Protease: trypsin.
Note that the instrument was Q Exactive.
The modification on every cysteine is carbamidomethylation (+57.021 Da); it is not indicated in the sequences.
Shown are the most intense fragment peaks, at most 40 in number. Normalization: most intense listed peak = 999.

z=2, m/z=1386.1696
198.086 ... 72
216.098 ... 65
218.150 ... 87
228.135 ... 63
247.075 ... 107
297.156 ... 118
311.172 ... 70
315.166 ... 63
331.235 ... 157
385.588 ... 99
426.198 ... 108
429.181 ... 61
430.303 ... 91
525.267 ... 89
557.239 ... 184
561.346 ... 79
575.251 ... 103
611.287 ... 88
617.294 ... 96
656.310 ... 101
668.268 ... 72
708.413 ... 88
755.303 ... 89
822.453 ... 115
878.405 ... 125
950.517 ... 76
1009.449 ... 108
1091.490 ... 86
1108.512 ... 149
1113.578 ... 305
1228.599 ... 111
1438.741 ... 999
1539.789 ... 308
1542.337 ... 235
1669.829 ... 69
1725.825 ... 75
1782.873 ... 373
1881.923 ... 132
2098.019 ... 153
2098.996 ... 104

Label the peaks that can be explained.
198.086 = int(NT-H2O); 216.098 = int(NT); 218.150 = y(2); 228.135 = int(IN); 247.075 = b(2); 297.156 = int(NTV-H2O); 315.166 = int(NTV); 331.235 = y(3); 430.303 = y(4); 557.239 = b(5)-H2O; 561.346 = y(5); 575.251 = b(5); 617.294 = int(PLDYQ); 656.310 = b(6)-H2O; 708.413 = y(6); 822.453 = y(7); 950.517 = y(8); 1113.578 = y(9); 1228.599 = y(10); 1438.741 = y(12); 1539.789 = y(13); 1782.873 = y(15); 2098.019 = y(18)

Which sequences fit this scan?
MDINTVSEVNETPLDYQNFMVLAK (firm, 99%)

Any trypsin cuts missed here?
No missed sites.